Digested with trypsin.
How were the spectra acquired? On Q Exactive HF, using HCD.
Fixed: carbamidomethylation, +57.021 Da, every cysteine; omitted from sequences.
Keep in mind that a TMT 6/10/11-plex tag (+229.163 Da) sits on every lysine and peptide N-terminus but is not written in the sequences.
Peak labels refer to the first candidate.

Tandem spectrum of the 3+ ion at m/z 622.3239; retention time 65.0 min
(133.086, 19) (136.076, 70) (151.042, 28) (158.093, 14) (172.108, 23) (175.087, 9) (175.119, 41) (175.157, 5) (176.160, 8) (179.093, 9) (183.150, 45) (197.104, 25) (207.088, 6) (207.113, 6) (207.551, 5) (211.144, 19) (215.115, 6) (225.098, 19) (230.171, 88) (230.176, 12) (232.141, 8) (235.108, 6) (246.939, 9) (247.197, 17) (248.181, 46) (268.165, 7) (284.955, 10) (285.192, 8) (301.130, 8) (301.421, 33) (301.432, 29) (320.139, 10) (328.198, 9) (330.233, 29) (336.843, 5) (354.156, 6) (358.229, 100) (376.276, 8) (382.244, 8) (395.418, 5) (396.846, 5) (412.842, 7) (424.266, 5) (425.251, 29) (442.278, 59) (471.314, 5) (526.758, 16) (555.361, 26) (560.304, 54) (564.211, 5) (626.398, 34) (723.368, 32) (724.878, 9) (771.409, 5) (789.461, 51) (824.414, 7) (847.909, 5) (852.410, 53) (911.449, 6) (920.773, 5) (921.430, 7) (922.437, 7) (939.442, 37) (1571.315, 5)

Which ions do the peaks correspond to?
- y1, 175.119
- y2, 232.141
- y4, 442.278
- y5, 555.361
- y6, 626.398
- y7, 789.461
- b1, 358.229
- b2, 560.304
- b3, 723.368
- b4, 852.410
- b5, 939.442
- y1-NH3, 158.093
- y2-NH3, 215.115
- y3-NH3, 328.198
- y4-H2O, 424.266
- y4-NH3, 425.251
- b5-H2O, 921.430
- a1, 330.233
- a4, 824.414
- a5, 911.449
- internal-LP-CO, 183.150
- internal-SH-CO, 197.104
- internal-SH-H2O, 207.088
- internal-YA-CO, 207.113
- internal-LP, 211.144
- internal-SH, 225.098
- internal-YA, 235.108
- internal-PLG, 268.165
- internal-HY, 301.130
- imm. Y, 136.076
- tag ion, 230.171
- b5-H2O M+1, 922.437

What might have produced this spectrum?
- QW[Oxidation]YESHYALPLGR: 90%